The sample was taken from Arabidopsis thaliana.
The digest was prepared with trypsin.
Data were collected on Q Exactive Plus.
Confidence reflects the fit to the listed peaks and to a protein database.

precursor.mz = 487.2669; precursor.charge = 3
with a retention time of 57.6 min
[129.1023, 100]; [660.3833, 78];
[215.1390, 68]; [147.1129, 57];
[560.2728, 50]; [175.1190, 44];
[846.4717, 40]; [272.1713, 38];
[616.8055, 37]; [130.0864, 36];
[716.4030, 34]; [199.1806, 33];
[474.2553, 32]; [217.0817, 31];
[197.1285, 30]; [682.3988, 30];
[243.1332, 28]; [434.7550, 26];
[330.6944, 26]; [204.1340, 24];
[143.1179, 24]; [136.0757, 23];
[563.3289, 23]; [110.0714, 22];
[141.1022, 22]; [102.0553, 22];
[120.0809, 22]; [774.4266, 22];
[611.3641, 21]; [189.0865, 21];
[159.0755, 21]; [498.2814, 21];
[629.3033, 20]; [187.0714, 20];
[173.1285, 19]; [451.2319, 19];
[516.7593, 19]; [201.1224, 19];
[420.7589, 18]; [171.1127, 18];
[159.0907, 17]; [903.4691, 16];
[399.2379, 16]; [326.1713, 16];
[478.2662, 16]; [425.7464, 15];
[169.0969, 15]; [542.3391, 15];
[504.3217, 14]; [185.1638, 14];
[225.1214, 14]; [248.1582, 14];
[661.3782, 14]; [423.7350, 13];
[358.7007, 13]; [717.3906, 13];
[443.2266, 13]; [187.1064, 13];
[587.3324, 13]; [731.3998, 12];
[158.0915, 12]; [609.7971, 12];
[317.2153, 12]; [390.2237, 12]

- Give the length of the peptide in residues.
  A total of 12 residues.

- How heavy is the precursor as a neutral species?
  1458.779 Da. Working: subtract the proton mass 1.00728 from the m/z, then multiply by 3.

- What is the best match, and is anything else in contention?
  ELVSKENPPKYR
Certainty: 99%

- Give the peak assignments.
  {"y_5": 660.3833, "a_2": 215.1390, "y_1": 175.1190, "b_2": 243.1332, "y_5²⁺": 330.6944, "immonium Y": 136.0757, "y_4": 563.3289, "a_1": 102.0553, "y_6": 774.4266, "y_7": 903.4691, "b_2-H2O": 225.1214, "y_1-NH3": 158.0915}

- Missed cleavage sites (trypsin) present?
  2: after K5 and K10.

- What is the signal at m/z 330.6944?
  The annotation at m/z 330.6944 is y_5²⁺, which stands for the last 5 residues (PPKYR), charge 2+.